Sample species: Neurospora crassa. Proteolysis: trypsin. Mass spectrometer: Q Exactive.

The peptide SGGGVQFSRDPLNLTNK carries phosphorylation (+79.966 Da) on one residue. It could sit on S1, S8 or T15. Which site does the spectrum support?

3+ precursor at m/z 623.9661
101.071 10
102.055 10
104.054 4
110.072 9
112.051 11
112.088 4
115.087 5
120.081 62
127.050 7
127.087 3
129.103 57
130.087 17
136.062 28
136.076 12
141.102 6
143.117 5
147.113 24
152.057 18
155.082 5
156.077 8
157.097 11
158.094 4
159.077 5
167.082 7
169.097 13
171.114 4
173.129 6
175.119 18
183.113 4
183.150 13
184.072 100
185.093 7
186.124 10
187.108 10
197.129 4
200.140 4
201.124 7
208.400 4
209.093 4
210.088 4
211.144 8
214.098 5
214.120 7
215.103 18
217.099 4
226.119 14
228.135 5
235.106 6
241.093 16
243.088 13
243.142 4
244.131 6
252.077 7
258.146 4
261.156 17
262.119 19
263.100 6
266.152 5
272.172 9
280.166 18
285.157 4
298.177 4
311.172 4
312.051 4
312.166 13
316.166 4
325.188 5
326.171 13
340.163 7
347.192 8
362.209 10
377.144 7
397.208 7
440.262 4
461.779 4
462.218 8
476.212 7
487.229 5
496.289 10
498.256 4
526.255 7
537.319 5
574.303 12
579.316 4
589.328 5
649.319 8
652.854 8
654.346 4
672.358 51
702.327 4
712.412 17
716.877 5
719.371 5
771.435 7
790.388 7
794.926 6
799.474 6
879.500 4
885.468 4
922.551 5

y11++ at 652.854, y12++ at 716.877 and y14++ at 794.926 will fit S1 but will not fit S8. When tested against y3+ at 362.209, y11++ at 652.854 and y14++ at 794.926, the placement at S1 holds and the placement at T15 does not. The modification is on S1: S[Phospho]GGGVQFSRDPLNLTNK.

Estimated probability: 0.99
Labelled peaks:
184.072 b3-H3PO4+
120.081 Imm-F
129.103 y1-H2O+
147.113 y1+
261.156 y2+
130.087 y1-NH3+
241.093 b4-H3PO4+
326.171 int. DPL
101.071 Imm-Q
362.209 y3+
649.319 b13-H3PO4++
652.854 y11++
214.120 int. GGV
127.050 b2-H3PO4+
340.163 b5-H3PO4+
794.926 y14++
799.474 y7+
244.131 y2-NH3+
325.188 int. PLN
716.877 y12++
487.229 b10-H3PO4++
589.328 y5+
579.316 y10++
285.157 int. GVQ
112.088 Imm-R-NH3
702.327 b8-H3PO4+